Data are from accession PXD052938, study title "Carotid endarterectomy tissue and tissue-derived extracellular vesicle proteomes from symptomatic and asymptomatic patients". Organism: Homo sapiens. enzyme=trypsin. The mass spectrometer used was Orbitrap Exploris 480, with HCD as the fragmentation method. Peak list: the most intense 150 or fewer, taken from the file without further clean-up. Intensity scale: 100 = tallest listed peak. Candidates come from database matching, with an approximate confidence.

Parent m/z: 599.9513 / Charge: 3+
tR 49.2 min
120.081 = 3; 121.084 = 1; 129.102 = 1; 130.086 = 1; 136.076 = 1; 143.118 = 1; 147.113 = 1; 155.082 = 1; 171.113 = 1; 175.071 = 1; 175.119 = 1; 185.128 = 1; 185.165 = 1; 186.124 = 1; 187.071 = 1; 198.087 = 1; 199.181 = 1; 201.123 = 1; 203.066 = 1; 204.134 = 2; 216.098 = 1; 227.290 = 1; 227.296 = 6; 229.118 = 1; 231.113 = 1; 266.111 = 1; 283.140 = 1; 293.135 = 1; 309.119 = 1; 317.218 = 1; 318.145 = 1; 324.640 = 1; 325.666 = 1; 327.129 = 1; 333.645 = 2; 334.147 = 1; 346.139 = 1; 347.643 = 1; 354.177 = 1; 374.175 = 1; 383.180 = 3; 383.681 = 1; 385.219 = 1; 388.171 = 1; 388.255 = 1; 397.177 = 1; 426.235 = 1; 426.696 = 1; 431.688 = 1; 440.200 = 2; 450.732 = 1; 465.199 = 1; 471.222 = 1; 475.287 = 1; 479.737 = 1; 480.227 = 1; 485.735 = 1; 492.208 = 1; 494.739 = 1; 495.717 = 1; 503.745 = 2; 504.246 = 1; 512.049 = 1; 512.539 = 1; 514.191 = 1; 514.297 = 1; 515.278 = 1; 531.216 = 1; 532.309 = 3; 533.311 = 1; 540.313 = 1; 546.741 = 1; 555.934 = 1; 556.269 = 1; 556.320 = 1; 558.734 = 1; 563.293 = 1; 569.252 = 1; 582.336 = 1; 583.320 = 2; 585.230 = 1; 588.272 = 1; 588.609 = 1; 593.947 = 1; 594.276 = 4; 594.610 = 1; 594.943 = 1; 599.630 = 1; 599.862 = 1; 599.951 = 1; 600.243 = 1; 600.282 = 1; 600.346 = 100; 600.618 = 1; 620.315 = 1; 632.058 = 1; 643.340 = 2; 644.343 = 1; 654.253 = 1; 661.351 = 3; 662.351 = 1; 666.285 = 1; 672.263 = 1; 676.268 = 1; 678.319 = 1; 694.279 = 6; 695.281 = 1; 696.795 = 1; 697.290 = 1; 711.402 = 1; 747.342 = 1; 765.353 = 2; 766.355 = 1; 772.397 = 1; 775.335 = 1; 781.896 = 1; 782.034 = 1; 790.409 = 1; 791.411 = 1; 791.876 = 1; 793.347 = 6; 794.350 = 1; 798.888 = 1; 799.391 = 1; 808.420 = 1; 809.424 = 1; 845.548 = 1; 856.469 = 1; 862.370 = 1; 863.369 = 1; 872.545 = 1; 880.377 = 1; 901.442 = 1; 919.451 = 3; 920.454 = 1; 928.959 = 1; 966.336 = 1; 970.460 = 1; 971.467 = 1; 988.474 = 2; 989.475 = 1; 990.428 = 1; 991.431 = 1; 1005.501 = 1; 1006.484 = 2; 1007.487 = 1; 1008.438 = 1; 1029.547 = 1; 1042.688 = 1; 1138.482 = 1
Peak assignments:
120.081: imm(F)
121.084: imm(F) M+1
129.102: y1-H2O
130.086: y1-NH3
136.076: imm(Y)
143.118: LG-CO internal
147.113: y1
171.113: LG internal
175.071: a2
185.128: AL internal
186.124: y2-H2O
187.071: EG internal
198.087: S[Dehydrated]Q internal
203.066: b2
204.134: y2
216.098: GSA internal
266.111: b5++
317.218: y3
347.643: b6++
388.171: b7-H2O++
388.255: y4
397.177: b7++
431.688: b8++
475.287: y5
494.739: y10-NH3++
495.717: b9++
514.191: b5-NH3
514.297: y6-H2O
515.278: y6-NH3
531.216: b5
532.309: y6
533.311: y6 M+1
569.252: b10++
593.947: p-H2O+++
594.276: p-NH3+++
594.610: p-NH3+++ M+1
594.943: p-NH3+++ M+2
599.951: p+++
600.282: p+++ M+1
600.618: p+++ M+2
643.340: y7-H2O
644.343: y7-H2O M+1
661.351: y7
662.351: y7 M+1
666.285: a6
676.268: b6-H2O
694.279: b6
695.281: b6 M+1
696.795: b13-H2O++
765.353: a7
766.355: a7 M+1
775.335: b7-H2O
790.409: y8-H2O
791.411: y8-H2O M+1
793.347: b7
794.350: b7 M+1
808.420: y8
809.424: y8 M+1
862.370: b8
863.369: b8 M+1
919.451: y9-NH3
920.454: y9-NH3 M+1
988.474: y10-NH3
989.475: y10-NH3 M+1
990.428: b9
991.431: b9 M+1
1005.501: y10
Ranking:
1) DSGRDYVS[Dehydrated]QFEGSALGK	85%
Mods: dehydration on S8
Monoisotopic mass: 1796.8329 Da
Mass error: -0.5 ppm
Bonds covered: 13 of 16
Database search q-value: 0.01
From protein: Apolipoprotein A-I (APOA1, P02647)
Neutral mass: 1796.832 Da